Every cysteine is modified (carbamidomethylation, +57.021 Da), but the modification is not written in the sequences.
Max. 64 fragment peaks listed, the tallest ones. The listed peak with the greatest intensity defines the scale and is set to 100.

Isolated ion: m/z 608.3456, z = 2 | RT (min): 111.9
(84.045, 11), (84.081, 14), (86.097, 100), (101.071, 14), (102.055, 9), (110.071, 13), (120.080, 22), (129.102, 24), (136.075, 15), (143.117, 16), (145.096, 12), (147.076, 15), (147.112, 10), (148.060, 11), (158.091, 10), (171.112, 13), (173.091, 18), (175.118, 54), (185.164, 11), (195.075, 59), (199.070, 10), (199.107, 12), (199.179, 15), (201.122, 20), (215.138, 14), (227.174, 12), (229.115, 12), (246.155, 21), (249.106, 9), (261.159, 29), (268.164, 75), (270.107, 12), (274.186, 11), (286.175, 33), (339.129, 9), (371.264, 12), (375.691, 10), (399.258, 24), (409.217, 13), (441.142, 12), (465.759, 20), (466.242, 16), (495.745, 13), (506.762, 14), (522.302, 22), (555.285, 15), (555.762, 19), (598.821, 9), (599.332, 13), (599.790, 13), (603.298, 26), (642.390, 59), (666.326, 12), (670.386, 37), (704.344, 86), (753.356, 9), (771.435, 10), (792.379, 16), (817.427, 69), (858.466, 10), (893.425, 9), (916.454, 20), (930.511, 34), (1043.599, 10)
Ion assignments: {"y1 +R": 175.118, "y3 +YQ": 466.242, "y4 +H": 603.298, "y5 +T": 704.344, "y6 +I": 817.427, "y6 2+": 409.217, "y7 +L": 930.511, "y7 2+": 465.759, "y8 +L": 1043.599, "y8 2+": 522.302, "b2 +AT": 173.091, "b3 +L": 286.175, "b4 +L": 399.258, "y1-NH3": 158.091, "b3-H2O": 268.164, "a2": 145.096, "a4": 371.264, "precursor-H2O 2+": 599.332, "internal LL-CO": 199.179, "internal TL": 215.138, "internal LL": 227.174, "immonium Q-NH3": 84.045, "immonium L/I": 86.097, "immonium Q": 101.071, "immonium H": 110.071, "immonium Y": 136.075}
Interpretation: ATLLITHYQR, 85%; or ATILITHYQR, 15%
Modifications: none; Theoretical neutral mass: 1214.6772 Da; Mass error: -0.4 ppm; Bond coverage: 7 of 9; Precursor neutral mass: 1214.677 Da; Order not fixed by the main ion series: A1-T2, Y8-Q9

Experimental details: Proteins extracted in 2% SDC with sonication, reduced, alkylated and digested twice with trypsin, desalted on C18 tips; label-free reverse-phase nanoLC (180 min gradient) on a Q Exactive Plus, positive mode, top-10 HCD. Sample details: organism: Synechococcus; treatment: cyanophage infection. The proteins underwent trypsin digestion. Fragmentation by HCD.